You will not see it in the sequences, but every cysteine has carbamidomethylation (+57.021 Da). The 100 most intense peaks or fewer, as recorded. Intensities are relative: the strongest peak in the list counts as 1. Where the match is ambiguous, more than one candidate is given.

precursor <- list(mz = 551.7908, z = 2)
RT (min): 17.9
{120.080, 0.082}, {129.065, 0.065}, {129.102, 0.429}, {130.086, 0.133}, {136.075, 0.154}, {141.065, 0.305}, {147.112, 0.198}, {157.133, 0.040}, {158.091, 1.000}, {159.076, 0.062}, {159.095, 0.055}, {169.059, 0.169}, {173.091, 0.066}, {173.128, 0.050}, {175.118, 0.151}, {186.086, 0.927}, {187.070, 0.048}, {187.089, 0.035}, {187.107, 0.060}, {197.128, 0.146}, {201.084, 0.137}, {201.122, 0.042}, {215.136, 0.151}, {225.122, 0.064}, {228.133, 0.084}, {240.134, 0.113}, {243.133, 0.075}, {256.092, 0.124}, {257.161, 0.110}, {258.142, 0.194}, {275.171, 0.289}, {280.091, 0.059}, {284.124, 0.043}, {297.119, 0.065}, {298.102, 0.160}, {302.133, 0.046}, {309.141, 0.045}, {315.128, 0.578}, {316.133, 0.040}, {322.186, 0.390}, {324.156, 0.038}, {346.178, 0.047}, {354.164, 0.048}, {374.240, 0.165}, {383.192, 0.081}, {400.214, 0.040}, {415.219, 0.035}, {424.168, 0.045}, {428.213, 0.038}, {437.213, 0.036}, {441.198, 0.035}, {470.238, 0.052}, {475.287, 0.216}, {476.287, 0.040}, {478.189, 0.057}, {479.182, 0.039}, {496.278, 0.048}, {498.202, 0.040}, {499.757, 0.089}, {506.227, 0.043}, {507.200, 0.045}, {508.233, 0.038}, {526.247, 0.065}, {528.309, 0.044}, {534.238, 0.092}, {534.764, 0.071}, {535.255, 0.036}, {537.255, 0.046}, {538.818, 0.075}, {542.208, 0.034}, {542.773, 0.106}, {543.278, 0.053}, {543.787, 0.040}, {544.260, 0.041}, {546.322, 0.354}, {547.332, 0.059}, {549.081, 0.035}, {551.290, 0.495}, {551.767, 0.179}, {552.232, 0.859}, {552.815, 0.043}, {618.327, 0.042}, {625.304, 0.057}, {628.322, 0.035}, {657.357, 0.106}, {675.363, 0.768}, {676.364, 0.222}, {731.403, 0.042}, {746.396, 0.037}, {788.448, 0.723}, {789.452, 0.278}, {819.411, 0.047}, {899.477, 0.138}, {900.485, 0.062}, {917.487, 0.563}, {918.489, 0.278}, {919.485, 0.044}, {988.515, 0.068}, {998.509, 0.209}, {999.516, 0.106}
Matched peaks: a2 (158.091), b2 (186.086), y6 (675.363), y7 (788.448), b3 (315.128), y8 (917.487), y1-H2O (129.102), y5 (546.322), y2 (275.171), y7+i (789.452), y8+i (918.489), y6+i (676.364), y4 (475.287), y1 (147.112), y2-NH3 (258.142), b2-NH3 (169.059), y3 (374.240), b3-NH3 (298.102), int(EI-CO) (215.136), y8-H2O (899.477), int(AE) (201.084), y1-NH3 (130.086), y2-H2O (257.161), y6-H2O (657.357), int(VQ) (228.133), int(EI) (243.133), y9 (988.515), int(AT) (173.091), b3-H2O (297.119), int(EI-H2O) (225.122), y8-H2O+i (900.485), a2+i (159.095), int(TV-CO) (173.128), int(EAT) (302.133), y8+2i (919.485), y5-H2O (528.309), int(EAT-H2O) (284.124), int(TV) (201.122), b3+i (316.133), y4+i (476.287), a4 (400.214), b4 (428.213), b2+i (187.089), int(IEAT) (415.219)
Leading candidate: NAEIEATVQK
How sure: secure, 99%
Modified residues: none
Chemical formula: C46H79N13O18
Monoisotopic mass: 1101.5666 Da
Precursor error: +0.4 ppm
Backbone bonds with an ion: 9 of 9
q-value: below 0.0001
Source protein: Actin-related protein 2/3 complex subunit 5 (arx-7, O61861)
Location: 88-97

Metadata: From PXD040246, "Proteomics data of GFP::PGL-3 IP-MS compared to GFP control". The origin of the sample is Caenorhabditis elegans. Immunoprecipitation-mass spectrometry was used to identify protein components of PGL granules in heat-stressed Caenorhabditis elegans embryos. GFP::PGL-3 was pulled down with GFP-Trap beads from extracts of embryos grown at 26 °C and compared with a GFP-only control pull-down. Sample conditions: material: embryos; treatment: heat stress (26 °C); extract: GFP-Trap immunoprecipitation. For digestion, trypsin was used. Fragmentation by HCD; spectra measured on Orbitrap Exploris 480.